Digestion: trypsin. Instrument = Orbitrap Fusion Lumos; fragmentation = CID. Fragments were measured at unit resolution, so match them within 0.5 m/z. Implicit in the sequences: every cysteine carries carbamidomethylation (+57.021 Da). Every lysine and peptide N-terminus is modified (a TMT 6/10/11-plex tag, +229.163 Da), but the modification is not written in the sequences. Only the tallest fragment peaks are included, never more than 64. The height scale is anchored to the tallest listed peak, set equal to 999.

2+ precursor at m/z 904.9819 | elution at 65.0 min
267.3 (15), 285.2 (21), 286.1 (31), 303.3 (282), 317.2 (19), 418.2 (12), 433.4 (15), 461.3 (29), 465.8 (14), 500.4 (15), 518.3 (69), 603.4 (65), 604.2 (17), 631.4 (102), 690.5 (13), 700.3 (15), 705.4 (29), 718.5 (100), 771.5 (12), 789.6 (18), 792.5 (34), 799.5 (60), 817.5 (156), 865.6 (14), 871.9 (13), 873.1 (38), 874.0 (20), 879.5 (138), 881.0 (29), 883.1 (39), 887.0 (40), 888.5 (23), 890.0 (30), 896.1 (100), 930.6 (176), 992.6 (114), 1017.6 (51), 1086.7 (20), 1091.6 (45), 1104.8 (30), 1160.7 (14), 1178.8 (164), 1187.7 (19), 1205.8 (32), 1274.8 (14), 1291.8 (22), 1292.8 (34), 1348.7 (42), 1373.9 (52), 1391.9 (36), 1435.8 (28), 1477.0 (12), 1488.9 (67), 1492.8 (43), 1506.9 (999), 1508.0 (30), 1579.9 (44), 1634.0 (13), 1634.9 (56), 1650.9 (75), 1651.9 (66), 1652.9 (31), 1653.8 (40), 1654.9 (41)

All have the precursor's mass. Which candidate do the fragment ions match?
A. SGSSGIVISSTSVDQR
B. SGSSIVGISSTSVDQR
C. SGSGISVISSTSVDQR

Chosen: C (SGSGISVISSTSVDQR). Looking at matched b and y ions, we get 24 for A, 23 for B and 27 for C.

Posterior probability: 99%
Annotated peaks: {"y2-H2O": 285.2, "y2-NH3": 286.1, "y2": 303.3, "y3": 418.2, "b3": 461.3, "b4": 518.3, "a5": 603.4, "b5": 631.4, "y6": 705.4, "b6": 718.5, "y7": 792.5, "b7-H2O": 799.5, "b7": 817.5, "y8": 879.5, "p-H2O 2+": 896.1, "b8": 930.6, "y9": 992.6, "b9": 1017.6, "b10-H2O": 1086.7, "y10": 1091.6, "b10": 1104.8, "y11-H2O": 1160.7, "y11": 1178.8, "b11-H2O": 1187.7, "b11": 1205.8, "y12": 1291.8, "b12": 1292.8, "y13": 1348.7, "b13-H2O": 1373.9, "b13": 1391.9, "y14": 1435.8, "b14-H2O": 1488.9, "y15": 1492.8, "b14": 1506.9, "b14 isotope": 1508.0, "b15": 1634.9}